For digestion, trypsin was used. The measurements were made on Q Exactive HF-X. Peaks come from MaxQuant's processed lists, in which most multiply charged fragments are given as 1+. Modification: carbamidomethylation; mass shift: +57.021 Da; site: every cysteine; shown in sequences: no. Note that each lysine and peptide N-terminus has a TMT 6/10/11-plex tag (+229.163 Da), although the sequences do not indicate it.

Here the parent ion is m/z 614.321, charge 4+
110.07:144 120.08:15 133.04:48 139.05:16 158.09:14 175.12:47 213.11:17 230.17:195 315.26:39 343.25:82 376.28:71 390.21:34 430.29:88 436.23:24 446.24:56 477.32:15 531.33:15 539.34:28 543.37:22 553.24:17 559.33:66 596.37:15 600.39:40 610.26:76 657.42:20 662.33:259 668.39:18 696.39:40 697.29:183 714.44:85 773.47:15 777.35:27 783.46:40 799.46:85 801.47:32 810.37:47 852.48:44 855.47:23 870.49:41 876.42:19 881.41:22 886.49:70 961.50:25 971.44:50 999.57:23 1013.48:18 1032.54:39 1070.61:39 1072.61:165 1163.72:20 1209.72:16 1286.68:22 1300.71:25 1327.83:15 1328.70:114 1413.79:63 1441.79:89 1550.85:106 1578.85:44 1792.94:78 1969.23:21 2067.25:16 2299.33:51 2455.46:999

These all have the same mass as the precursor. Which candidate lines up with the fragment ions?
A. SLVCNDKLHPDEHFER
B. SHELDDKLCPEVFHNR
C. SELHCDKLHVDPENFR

C = SELHCDKLHVDPENFR.

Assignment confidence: firm, 99%
Fragment annotation: y1 = 175.12; y3 = 436.23; y5 = 662.33; y6 = 777.35; y7 = 876.42; y8 = 1013.48; b2 = 446.24; b3 = 559.33; b4 = 696.39; b6 = 971.44; b7 = 1328.70; b8 = 1441.79; b9 = 1578.85; b11 = 1792.94; y1-NH3 = 158.09; a3 = 531.33; a4 = 668.39; a7 = 1300.71; a8 = 1413.79; a9 = 1550.85; immonium H = 110.07; immonium F = 120.08; immonium C(cam) = 133.04; cleaved tag = 230.17